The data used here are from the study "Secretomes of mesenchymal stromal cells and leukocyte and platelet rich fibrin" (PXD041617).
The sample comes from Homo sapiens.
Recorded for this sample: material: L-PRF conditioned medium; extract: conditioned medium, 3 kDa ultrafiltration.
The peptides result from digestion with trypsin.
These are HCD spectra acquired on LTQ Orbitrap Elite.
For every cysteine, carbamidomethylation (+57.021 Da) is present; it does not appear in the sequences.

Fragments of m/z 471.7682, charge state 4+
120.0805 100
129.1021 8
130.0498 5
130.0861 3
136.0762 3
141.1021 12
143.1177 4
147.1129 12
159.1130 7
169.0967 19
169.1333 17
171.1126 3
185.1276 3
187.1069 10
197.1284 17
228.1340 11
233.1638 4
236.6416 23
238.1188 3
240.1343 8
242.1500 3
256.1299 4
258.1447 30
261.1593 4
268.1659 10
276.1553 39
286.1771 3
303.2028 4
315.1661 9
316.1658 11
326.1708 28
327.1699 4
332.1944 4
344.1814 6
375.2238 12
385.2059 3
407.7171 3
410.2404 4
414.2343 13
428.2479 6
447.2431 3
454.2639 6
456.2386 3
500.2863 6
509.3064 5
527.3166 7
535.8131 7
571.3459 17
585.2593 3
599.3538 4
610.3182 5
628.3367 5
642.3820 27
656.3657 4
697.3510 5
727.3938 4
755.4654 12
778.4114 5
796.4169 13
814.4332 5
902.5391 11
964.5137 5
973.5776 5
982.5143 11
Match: VSVQLEASPAFLAVPVEK, 99%
Mods: none; Chemical formula: C87H142N20O26; Monoisotopic mass: 1883.0404 Da; Precursor mass error: +1.7 ppm; Explained intensity: 88%; Bond coverage: 16 of 17; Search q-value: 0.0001; Protein: Alpha-2-macroglobulin (A2M, P01023); Taxon: Homo sapiens; Neutral mass: 1883.044 Da; Residues whose order the peaks leave open: V1-S2
Peaks accounted for: 147.1129 y1, 276.1553 y2, 375.2238 y3, 236.6416 y4 2+, 571.3459 y5, 642.3820 y6, 755.4654 y7, 902.5391 y8, 973.5776 y9, 535.8131 y10 2+, 187.1069 b2, 286.1771 b3, 414.2343 b4, 527.3166 b5, 656.3657 b6, 727.3938 b7, 814.4332 b8, 982.5143 b10, 129.1021 y1-H2O, 130.0861 y1-NH3, 258.1447 y2-H2O, 454.2639 y4-H2O, 169.0967 b2-H2O, 268.1659 b3-H2O, 509.3064 b5-H2O, 796.4169 b8-H2O, 964.5137 b10-H2O, 159.1130 a2, 143.1177 AV-CO internal, 169.1333 VP-CO internal, 171.1126 AV internal, 185.1276 LA internal, 197.1284 VP internal, 228.1340 VQ internal, 233.1638 FL-CO internal, 238.1188 ASP-H2O internal, 242.1500 QL internal, 256.1299 ASP internal, 261.1593 FL internal, 315.1661 SVQ internal, 316.1658 PAF internal, 326.1708 PVE internal, 332.1944 AFL internal, 428.2479 SVQL internal, 500.2863 PAFLA internal, 599.3538 PAFLAV internal, 120.0805 imm(F)